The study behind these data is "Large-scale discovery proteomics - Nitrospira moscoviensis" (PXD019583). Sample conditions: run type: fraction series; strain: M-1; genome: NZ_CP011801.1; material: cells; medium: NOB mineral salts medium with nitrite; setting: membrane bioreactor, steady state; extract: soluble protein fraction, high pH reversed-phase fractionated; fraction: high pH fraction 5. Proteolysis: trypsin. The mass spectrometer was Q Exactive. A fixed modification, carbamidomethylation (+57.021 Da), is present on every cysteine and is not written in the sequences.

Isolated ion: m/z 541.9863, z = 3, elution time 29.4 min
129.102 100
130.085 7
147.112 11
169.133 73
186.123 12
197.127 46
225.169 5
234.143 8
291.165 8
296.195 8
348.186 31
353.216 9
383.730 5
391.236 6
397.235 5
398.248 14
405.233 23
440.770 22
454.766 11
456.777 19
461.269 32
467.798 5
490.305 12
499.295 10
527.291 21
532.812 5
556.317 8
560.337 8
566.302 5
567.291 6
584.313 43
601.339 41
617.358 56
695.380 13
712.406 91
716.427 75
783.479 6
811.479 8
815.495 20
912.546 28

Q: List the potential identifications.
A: RLQEGKPVVGVLGGSK [0.99]

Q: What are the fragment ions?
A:
| m/z | ion |
|---|---|
| 147.112 | y1 |
| 234.143 | y2 |
| 291.165 | y3 |
| 348.186 | y4 |
| 461.269 | y5 |
| 560.337 | y6 |
| 617.358 | y7 |
| 716.427 | y8 |
| 815.495 | y9 |
| 912.546 | y10 |
| 456.777 | y10++ |
| 398.248 | b3 |
| 527.291 | b4 |
| 584.313 | b5 |
| 712.406 | b6 |
| 405.233 | b7++ |
| 454.766 | b8++ |
| 532.812 | b10++ |
| 129.102 | y1-H2O |
| 130.085 | y1-NH3 |
| 566.302 | b5-H2O |
| 567.291 | b5-NH3 |
| 695.380 | b6-NH3 |
| 499.295 | a4 |
| 556.317 | a5 |
| 169.133 | internal PV-CO |
| 186.123 | internal GK |
| 197.127 | internal PV |
| 296.195 | internal PVV |
| 353.216 | internal PVVG |